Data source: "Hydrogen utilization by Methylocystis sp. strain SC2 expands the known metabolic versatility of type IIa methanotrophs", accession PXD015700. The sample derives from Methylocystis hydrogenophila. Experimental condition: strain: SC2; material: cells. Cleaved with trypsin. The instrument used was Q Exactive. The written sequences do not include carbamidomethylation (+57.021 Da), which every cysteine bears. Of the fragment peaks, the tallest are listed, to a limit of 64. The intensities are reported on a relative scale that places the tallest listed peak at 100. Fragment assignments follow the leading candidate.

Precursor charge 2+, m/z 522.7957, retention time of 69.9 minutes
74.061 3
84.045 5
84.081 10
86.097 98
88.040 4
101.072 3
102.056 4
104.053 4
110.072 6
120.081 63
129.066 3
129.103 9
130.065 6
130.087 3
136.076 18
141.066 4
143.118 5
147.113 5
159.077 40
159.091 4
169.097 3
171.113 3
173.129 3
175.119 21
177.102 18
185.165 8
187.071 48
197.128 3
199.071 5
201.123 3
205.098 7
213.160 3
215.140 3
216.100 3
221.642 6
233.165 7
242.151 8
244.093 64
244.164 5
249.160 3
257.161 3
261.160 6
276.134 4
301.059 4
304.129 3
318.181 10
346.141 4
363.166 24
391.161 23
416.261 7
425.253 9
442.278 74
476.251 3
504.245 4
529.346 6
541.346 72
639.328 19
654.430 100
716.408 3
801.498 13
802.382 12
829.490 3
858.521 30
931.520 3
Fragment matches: immonium L/I (86.10) | a1 (88.04) | internal AG-CO (101.07) | immonium F (120.08) | internal AG (129.07) | internal AV-CO (143.12) | a2 (159.08) | internal PA (169.10) | internal AV (171.11) | y1 (175.12) | internal GF-CO (177.10) | internal IV-CO (185.17) | b2 (187.07) | internal VP (197.13) | internal GF (205.10) | internal IV (213.16) | a3 (216.10) | internal FI-CO (233.17) | b3 (244.09) | y2-NH3 (257.16) | internal FI (261.16) | internal AGF (276.13) | internal GFI (318.18) | a4 (363.17) | b4 (391.16) | y4-NH3 (425.25) | y4 (442.28) | a5 (476.25) | b5 (504.25) | y5 (541.35) | y6 (654.43) | y7 (801.50) | y8 (858.52)
Peptide matches:
#1 DAGFIVPAVR: almost certain, 99%
Modified residues: none
Precursor error: +0.4 ppm
Matched intensity: 81%
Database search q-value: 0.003